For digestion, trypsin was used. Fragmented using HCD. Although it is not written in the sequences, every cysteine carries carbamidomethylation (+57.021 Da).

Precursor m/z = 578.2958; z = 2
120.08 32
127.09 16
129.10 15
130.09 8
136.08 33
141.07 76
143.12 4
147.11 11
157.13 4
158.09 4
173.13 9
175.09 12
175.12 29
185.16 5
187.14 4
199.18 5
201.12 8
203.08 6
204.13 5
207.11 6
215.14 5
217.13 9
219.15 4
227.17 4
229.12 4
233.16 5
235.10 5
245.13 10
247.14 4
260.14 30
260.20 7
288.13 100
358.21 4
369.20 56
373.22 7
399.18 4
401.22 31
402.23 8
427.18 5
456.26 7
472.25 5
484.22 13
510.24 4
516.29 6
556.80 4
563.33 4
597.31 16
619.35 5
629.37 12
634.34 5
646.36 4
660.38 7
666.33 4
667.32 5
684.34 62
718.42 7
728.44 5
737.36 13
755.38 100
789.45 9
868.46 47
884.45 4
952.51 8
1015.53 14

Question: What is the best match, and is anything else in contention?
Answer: [Carbamyl]-PFLASLDGHR
Confidence: confident, 99%
Competing matches: none

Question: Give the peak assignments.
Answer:
y7+: 755.38
b2+: 288.13
b1+: 141.07
y6+: 684.34
y3+: 369.20
y8+: 868.46
imm(F): 120.08
b3+: 401.22
a2+: 260.14
y1+: 175.12
y5+: 597.31
y9+: 1015.53
y7-H2O+: 737.36
y4+: 484.22
int SL-CO: 173.13
int SL: 201.12
a3+: 373.22
b4+: 472.25
y6-NH3+: 667.32
y1-NH3+: 158.09
y6-H2O+: 666.33
int LD: 229.12

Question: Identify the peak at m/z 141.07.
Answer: m/z 141.07 is labelled b1+, which refers to the first residue (P), charge 1+.

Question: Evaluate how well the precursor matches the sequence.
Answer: Expected m/z 578.2989; deviation -5.4 ppm.

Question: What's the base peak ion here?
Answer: Ion: y7+. m/z: 755.38. Corresponds to the last 7 residues (ASLDGHR), charge 1+.

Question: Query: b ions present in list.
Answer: b1, b2, b3 and b4.